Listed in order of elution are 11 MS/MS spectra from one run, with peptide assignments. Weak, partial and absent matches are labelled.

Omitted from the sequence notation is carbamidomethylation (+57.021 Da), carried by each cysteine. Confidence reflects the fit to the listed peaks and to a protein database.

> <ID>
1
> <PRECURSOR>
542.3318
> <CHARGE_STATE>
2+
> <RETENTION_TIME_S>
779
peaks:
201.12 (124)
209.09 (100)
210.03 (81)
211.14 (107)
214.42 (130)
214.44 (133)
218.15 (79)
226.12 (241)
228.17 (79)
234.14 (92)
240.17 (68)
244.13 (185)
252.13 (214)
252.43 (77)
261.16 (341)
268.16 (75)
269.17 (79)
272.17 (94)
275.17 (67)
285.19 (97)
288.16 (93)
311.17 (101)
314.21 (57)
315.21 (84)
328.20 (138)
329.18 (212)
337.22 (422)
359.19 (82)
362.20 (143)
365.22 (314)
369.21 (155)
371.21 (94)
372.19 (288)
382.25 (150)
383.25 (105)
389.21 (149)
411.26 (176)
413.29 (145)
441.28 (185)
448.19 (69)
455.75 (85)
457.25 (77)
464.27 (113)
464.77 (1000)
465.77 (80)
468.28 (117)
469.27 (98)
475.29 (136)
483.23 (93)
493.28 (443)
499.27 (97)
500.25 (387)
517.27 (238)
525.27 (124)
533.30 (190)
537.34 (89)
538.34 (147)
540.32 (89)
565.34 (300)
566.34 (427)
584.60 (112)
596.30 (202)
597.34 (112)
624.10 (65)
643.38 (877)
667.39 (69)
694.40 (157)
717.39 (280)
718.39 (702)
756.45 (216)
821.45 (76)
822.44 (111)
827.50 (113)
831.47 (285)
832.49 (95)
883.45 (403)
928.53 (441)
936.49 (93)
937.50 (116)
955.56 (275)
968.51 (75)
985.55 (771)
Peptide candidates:
#1 KGAAIPAK[Lactyl]GAK, 75%
Peak annotations:
  218.15 y2
  275.17 y3
  475.29 y4
  643.38 y6
  827.50 y8
  955.56 y10
  328.20 b4
  441.28 b5
  538.34 b6
  469.27 b10 2+
  201.12 y2-NH3
  311.17 b4-NH3
  261.16 b6-NH3 2+
  413.29 a5

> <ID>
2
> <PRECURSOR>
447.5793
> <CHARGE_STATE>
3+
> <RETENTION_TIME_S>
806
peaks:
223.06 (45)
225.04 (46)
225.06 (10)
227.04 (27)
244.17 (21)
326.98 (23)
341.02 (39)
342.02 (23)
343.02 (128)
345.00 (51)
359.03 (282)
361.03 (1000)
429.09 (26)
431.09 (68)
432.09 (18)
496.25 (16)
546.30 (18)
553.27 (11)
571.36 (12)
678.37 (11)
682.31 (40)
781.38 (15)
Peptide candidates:
#1 K[Lactyl]SAHVTVSGGTPK, 40%
Peak annotations:
  244.17 y2
  546.30 y6
  496.25 b4
  678.37 b6-H2O

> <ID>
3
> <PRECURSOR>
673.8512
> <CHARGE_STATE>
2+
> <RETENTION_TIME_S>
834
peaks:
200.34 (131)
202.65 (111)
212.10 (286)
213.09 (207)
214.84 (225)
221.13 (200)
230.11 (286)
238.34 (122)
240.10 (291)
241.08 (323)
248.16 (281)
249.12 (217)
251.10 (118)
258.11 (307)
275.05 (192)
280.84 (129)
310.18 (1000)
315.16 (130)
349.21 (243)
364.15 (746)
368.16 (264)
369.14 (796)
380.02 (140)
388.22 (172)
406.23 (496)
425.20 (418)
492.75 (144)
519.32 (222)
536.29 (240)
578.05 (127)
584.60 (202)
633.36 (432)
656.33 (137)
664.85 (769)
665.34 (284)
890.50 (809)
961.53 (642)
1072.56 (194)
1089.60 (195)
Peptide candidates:
#1 QEQAGK[Lactyl]NLGTTK, 75%
Peak annotations:
  248.16 y2
  349.21 y3
  406.23 y4
  519.32 y5
  633.36 y6
  890.50 y8
  961.53 y9
  1089.60 y10
  258.11 b2
  388.22 y4-H2O
  1072.56 y10-NH3
  536.29 y10-H2O 2+
  240.10 b2-H2O
  241.08 b2-NH3
  368.16 b3-H2O
  369.14 b3-NH3
  230.11 a2
  664.85 p-H2O 2+
  665.34 p-NH3 2+
  315.16 internal K[Lactyl]N

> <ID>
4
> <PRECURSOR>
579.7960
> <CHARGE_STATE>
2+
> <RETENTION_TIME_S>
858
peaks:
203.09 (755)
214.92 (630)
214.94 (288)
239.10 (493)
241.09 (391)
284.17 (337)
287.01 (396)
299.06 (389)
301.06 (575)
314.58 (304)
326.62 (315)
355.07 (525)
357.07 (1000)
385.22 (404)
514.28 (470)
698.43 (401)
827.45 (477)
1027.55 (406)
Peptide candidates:
#1 MAEEK[Lactyl]LTHK, 75%
Peak annotations:
  284.17 y2
  385.22 y3
  698.43 y5
  827.45 y6
  1027.55 y8
  514.28 y8 2+
  203.09 b2

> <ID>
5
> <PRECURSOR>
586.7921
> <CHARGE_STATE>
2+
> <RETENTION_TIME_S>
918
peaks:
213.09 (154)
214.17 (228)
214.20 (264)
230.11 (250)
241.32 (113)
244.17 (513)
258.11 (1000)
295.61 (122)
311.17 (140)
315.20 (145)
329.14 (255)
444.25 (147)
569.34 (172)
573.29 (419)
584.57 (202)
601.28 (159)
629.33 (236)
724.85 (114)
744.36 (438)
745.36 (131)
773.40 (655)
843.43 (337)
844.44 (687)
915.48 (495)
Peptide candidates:
#1 DAAAAK[Lactyl]EEAPK, 75%
Peak annotations:
  244.17 y2
  315.20 y3
  444.25 y4
  573.29 y5
  773.40 y6
  844.44 y7
  915.48 y8
  258.11 b3
  329.14 b4
  230.11 a3

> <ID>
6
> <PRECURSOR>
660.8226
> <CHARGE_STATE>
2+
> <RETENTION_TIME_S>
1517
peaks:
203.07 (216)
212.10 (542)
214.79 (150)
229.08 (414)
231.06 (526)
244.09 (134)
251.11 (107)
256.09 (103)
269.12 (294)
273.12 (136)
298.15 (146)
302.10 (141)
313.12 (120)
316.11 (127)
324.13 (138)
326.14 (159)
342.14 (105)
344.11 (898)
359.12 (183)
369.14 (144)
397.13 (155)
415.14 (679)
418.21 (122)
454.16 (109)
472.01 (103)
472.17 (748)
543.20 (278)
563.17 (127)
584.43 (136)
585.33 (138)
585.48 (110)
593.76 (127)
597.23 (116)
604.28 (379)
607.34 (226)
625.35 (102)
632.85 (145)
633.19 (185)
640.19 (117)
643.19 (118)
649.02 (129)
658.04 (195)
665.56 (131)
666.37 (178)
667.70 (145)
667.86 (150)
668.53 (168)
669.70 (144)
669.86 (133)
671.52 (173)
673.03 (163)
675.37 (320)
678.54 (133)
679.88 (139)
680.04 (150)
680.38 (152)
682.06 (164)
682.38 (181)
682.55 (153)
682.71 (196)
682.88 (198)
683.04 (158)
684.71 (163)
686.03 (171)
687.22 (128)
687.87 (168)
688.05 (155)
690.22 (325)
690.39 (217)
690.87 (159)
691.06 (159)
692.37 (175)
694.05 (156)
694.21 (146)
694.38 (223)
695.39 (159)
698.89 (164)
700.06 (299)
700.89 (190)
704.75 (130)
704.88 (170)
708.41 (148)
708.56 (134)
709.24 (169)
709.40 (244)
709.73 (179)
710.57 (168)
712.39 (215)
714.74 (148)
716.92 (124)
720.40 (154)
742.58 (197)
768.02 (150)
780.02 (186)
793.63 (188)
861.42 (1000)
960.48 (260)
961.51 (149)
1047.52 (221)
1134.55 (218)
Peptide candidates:
#1 ANSSVGK[Lactyl]WQDR isolated at M+1, 40%
Peak annotations:
  418.21 y3
  604.28 y4
  861.42 y6
  960.48 y7
  1047.52 y8
  1134.55 y9
  273.12 b3
  256.09 b3-NH3
  342.14 b4-H2O

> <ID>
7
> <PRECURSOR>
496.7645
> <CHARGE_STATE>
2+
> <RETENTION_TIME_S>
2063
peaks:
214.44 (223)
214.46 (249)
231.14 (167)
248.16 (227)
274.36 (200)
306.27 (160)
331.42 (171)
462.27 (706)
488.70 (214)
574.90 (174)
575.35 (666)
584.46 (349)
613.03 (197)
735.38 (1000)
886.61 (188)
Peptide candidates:
#1 SGLCLSK[Lactyl]R, 40%
Peak annotations:
  462.27 y3
  575.35 y4
  735.38 y5

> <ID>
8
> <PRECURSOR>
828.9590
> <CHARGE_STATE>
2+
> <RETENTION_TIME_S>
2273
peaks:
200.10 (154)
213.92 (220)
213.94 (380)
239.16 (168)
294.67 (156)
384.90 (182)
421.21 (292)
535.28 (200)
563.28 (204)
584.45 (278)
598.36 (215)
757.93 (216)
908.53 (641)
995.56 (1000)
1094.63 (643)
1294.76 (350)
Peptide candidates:
#1 AAGYK[Lactyl]VSPGRPPGSIK, 40%
Peak annotations:
  598.36 y6
  908.53 y9
  995.56 y10
  1094.63 y11
  1294.76 y12
  757.93 y14 2+
  200.10 b3
  563.28 b5
  535.28 a5
  421.21 internal GYK[Lactyl]

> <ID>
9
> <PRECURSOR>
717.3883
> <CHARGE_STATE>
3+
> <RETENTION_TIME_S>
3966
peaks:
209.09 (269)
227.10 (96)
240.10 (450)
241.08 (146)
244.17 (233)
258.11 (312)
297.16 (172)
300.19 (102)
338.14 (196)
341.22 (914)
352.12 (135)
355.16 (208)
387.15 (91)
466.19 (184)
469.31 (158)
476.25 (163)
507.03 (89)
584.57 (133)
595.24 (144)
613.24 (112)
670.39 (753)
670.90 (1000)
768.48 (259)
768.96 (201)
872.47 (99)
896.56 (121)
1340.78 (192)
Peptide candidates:
#1 EPEQEPVPAQFQK[Lactyl]VKPPK isolated at M+2, 40%
Peak annotations:
  244.17 y2
  341.22 y3
  469.31 y4
  768.48 y6
  896.56 y7
  670.39 y11 2+
  227.10 b2
  613.24 b5
  209.09 b2-H2O
  338.14 b3-H2O
  466.19 b4-H2O
  595.24 b5-H2O
  240.10 internal EQ-H2O
  258.11 internal EQ
  297.16 internal PAQ
  300.19 internal K[Lactyl]V
  355.16 internal PEQ
  387.15 internal EQE
  476.25 internal FQK[Lactyl]
  670.90 y11 2+ isotope

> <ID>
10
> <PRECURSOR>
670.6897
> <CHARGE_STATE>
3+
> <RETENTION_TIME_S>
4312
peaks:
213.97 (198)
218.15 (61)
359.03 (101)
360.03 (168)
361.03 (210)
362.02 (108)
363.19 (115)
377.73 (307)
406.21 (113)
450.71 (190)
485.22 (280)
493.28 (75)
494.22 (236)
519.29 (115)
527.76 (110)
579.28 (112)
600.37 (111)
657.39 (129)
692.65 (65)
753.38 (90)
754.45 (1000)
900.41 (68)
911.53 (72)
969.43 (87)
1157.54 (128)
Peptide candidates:
#1 K[Lactyl]GVHCVM[Oxidation]SLGVPGPATLAK, 40%
Peak annotations:
  218.15 y2
  600.37 y6
  657.39 y7
  754.45 y8
  377.73 y8 2+
  753.38 b6
  900.41 b7
  450.71 b7 2+
  494.22 b8 2+
  1157.54 b10
  579.28 b10 2+
  969.43 b8-H2O
  485.22 b8-H2O 2+

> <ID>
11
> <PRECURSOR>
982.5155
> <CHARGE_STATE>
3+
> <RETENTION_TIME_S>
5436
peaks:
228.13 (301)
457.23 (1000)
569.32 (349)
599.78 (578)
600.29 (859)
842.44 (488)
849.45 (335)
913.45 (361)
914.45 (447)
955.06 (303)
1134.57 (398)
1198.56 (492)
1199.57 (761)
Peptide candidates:
#1 K[Lactyl]AVQGGGATPVVGAVQGPVPGMPPM[Oxidation]TQAPR isolated at M+2, 40%
Peak annotations:
  913.45 y8
  457.23 y8 2+
  1198.56 y11
  599.78 y11 2+
  842.44 b9
  569.32 b12 2+
  849.45 y8-CH4SO
  1134.57 y11-CH4SO
  228.13 internal VQ
  914.45 y8 isotope
  1199.57 y11 isotope

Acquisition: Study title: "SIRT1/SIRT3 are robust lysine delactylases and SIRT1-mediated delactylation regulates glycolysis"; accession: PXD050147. Sample origin: Homo sapiens. HepG2 cell lysates were digested in solution with trypsin. Peptides were enriched with pan anti-Kla or pan anti-Kac antibody beads in NETN buffer, eluted with 0.1% TFA, and analysed label-free on a Q Exactive HF. Recorded for this sample: strain: HepG2; material: cells; health: hepatoblastoma; genotype: SIRT1 knockout; extract: lysine lactylation peptide enrichment (pan anti-Kla). Cleaved with trypsin. Instrument and fragmentation method: Q Exactive HF, HCD.